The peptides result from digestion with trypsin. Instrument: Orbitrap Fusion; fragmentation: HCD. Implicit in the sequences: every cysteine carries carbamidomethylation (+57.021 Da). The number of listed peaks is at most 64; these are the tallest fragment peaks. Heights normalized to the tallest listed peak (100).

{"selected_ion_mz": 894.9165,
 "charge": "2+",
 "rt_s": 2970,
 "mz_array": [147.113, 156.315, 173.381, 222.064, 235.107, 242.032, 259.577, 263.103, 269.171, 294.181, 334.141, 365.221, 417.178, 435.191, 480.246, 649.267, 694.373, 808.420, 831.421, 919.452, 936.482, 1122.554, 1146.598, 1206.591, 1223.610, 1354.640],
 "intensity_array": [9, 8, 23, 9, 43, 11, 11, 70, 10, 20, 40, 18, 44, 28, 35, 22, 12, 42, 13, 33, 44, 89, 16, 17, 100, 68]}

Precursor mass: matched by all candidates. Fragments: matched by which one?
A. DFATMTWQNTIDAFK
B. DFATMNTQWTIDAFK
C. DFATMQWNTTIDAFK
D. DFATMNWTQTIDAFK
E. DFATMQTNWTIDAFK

DFATMTWQNTIDAFK, choice A. Matching b and y ions: 13 for A, 10 for B, 10 for C, 10 for D and 10 for E.

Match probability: 99%
Annotated peaks: {"147.113": "y(1)", "235.107": "a(2)", "263.103": "b(2)", "294.181": "y(2)", "334.141": "b(3)", "365.221": "y(3)", "417.178": "b(4)-H2O", "435.191": "b(4)", "480.246": "y(4)", "649.267": "b(6)-H2O", "694.373": "y(6)", "808.420": "y(7)", "919.452": "y(8)-NH3", "936.482": "y(8)", "1122.554": "y(9)", "1206.591": "y(10)-NH3", "1223.610": "y(10)", "1354.640": "y(11)"}